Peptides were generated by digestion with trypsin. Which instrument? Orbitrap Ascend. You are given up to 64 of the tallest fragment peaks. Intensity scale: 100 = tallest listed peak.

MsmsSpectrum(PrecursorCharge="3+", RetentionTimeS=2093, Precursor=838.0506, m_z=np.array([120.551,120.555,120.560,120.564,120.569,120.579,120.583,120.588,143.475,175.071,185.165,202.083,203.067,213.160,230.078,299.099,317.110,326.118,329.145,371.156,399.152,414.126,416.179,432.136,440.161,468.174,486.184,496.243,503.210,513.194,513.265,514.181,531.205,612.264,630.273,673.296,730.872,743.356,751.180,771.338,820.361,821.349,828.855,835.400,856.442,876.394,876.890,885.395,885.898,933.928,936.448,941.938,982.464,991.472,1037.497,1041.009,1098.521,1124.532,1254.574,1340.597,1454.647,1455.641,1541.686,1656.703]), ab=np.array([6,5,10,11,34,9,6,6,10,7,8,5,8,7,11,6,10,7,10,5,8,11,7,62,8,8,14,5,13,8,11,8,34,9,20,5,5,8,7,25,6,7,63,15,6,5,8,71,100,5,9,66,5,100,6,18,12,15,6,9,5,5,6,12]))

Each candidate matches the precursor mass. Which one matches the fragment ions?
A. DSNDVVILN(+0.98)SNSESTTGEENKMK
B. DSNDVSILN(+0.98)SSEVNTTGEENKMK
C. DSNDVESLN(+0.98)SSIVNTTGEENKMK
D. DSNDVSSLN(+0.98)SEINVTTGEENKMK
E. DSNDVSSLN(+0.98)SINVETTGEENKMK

(A)
For the b and y ions, the match counts are 22 for A, 10 for B, 10 for C, 10 for D and 10 for E.

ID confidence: 98%
Peak identities:
y(7) 835.400
y(8) 936.448
y(9) 1037.497
y(10) 1124.532
y(12) 1340.597
y(13) 1454.647
y(14) 1541.686
y(14)++ 771.338
y(15) 1656.703
y(15)++ 828.855
y(16)++ 885.395
y(17)++ 941.938
y(18)++ 991.472
y(19)++ 1041.009
y(20)++ 1098.521
b(2) 203.067
b(3) 317.110
b(4) 432.136
b(5) 531.205
b(6) 630.273
b(7) 743.356
b(8) 856.442
y(16)-H2O++ 876.394
y(16)-NH3++ 876.890
y(18)-H2O++ 982.464
b(3)-H2O 299.099
b(4)-H2O 414.126
b(5)-H2O 513.194
b(5)-NH3 514.181
b(6)-H2O 612.264
a(2) 175.071
a(5) 503.210
internal VI-CO 185.165
internal SN 202.083
internal VI 213.160
internal ND 230.078
internal NDV 329.145
internal SNDV 416.179
y(16)++ isotope 885.898
y(13) isotope 1455.641